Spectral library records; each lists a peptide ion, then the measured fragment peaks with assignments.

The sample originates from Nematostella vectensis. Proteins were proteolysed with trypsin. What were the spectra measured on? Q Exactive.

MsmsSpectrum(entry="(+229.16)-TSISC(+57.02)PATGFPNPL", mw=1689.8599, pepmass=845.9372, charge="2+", ms2={110.071: 94, 120.081: (204, "Imm-F"), 136.075: 86, 140.047: 77, 167.081: 80, 175.118: 87, 176.159: 54, 183.149: 39, 184.107: (98, "internal PN-CO"), 195.076: 88, 212.102: (408, "internal PN"), 229.154: (999, "y(2)"), 248.180: 43, 252.133: 60, 264.133: 33, 279.133: 109, 331.217: (41, "b(1)"), 343.197: (48, "y(3)"), 376.275: 119, 380.695: 36, 418.248: (68, "b(2)"), 440.249: (119, "y(4)"), 503.338: (56, "a(3)"), 531.333: (98, "b(3)"), 543.773: 49, 618.364: (115, "b(4)"), 687.383: 33, 750.394: 154, 778.394: (308, "b(5)"), 918.482: 41, 946.484: (110, "b(7)"), 1018.483: 51, 1047.532: (88, "b(8)"), 1086.537: (39, "b(9)-H2O"), 1104.553: (168, "b(9)"), 1223.625: (158, "a(10)"), 1249.619: 45, 1251.621: (111, "b(10)"), 1362.700: 77, 1519.755: 69})
Assignment confidence: 99%

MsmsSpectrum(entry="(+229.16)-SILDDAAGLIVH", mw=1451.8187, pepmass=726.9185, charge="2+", ms2={102.055: 16, 104.053: 15, 110.071: (383, "Imm-H"), 120.080: 53, 136.075: 78, 143.117: 12, 156.076: (999, "y(1)"), 166.060: 15, 175.118: 40, 176.159: 16, 185.164: 14, 209.139: 17, 220.107: 14, 230.169: (126, "tag ion"), 237.133: (63, "y(2)-H2O"), 255.144: (293, "y(2)"), 317.201: (58, "b(1)"), 368.227: (39, "y(3)"), 376.274: 42, 387.215: 18, 402.290: (15, "a(2)"), 413.727: 19, 422.733: 153, 430.285: (72, "b(2)"), 458.251: 73, 486.762: 56, 495.353: 17, 543.368: (61, "b(3)"), 658.395: (107, "b(4)"), 773.421: (232, "b(5)"), 844.458: (170, "b(6)"), 887.499: (18, "a(7)"), 915.494: (115, "b(7)"), 972.516: (666, "b(8)"), 1057.605: (98, "a(9)"), 1067.586: (17, "b(9)-H2O"), 1085.600: (359, "b(9)"), 1170.678: 14, 1198.686: (100, "b(10)"), 1297.747: (31, "b(11)")})
Assignment confidence: 99%

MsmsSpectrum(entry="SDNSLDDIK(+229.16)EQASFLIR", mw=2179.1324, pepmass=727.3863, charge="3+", ms2={115.050: 131, 120.080: (228, "Imm-F"), 136.075: 134, 157.060: 583, 173.128: (134, "internal SL-CO"), 174.087: (153, "internal NS-CO"), 175.071: (340, "a(2)"), 175.118: (885, "y(1)"), 184.071: (173, "internal NS-H2O"), 201.123: (115, "internal SL"), 202.082: (319, "internal NS"), 203.065: (659, "b(2)"), 230.076: (123, "internal DN"), 230.169: (716, "tag ion"), 271.175: (131, "y(2)-NH3"), 288.202: (125, "y(2)"), 299.097: (201, "b(3)-H2O"), 317.108: (274, "b(3)"), 385.170: 145, 386.129: (348, "b(4)-H2O"), 386.258: 108, 401.286: (142, "y(3)"), 404.140: (220, "b(4)"), 454.192: 167, 472.202: 210, 548.354: (139, "y(4)"), 635.385: (289, "y(5)"), 701.400: (156, "internal DDIK(+229.16)"), 706.421: (492, "y(6)"), 830.446: 112, 963.521: (357, "y(8)"), 1320.779: (714, "y(9)"), 1433.863: (750, "y(10)"), 1454.855: 131, 1548.887: (505, "y(11)"), 1646.901: (144, "y(12)-NH3"), 1663.915: (999, "y(12)"), 1777.000: (366, "y(13)"), 1864.031: (300, "y(14)"), 1962.053: 112})
Assignment confidence: 99%